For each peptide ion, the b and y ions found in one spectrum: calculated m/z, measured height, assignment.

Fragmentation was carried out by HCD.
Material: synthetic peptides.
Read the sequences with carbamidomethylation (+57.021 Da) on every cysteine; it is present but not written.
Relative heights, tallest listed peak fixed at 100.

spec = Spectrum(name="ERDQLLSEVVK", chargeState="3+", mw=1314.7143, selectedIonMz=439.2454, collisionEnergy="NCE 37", x=np.array([147.113, 173.128, 246.181, 265.122, 286.151, 321.664, 345.250, 401.178, 474.292, 529.237, 561.324, 642.321, 674.408, 755.405, 787.492, 842.437, 971.479]), abundance=np.array([28, 3, 36, 2, 7, 1, 15, 39, 6, 100, 51, 43, 18, 2, 1, 1, 1]), assignment=["y1", "y3(2+)", "y2", "b4(2+)", "b2", "b5(2+)", "y3", "b3", "y4", "b4", "y5", "b5", "y6", "b6", "y7", "b7", "b8"])

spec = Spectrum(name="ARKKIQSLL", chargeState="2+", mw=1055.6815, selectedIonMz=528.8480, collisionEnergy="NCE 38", x=np.array([132.102, 228.146, 242.671, 245.186, 299.213, 332.218, 356.240, 363.243, 406.759, 463.301, 484.335, 597.419, 725.478, 812.510, 829.551, 925.594]), abundance=np.array([20, 24, 9, 32, 16, 12, 22, 29, 75, 100, 45, 48, 88, 29, 4, 9]), assignment=["y1", "b2", "b4(2+)", "y2", "b5(2+)", "y3", "b3", "b6(2+)", "b7(2+)", "b8(2+)", "b4", "b5", "b6", "b7", "y7", "b8"])

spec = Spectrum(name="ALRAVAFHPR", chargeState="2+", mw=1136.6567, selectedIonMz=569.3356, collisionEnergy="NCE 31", x=np.array([175.119, 185.128, 272.172, 341.230, 433.753, 627.336, 726.405, 729.441, 797.442, 866.500]), abundance=np.array([73, 9, 41, 13, 15, 19, 16, 19, 53, 100]), assignment=["y1", "b2", "y2", "b3", "b8(2+)", "y5", "y6", "b7", "y7", "b8"])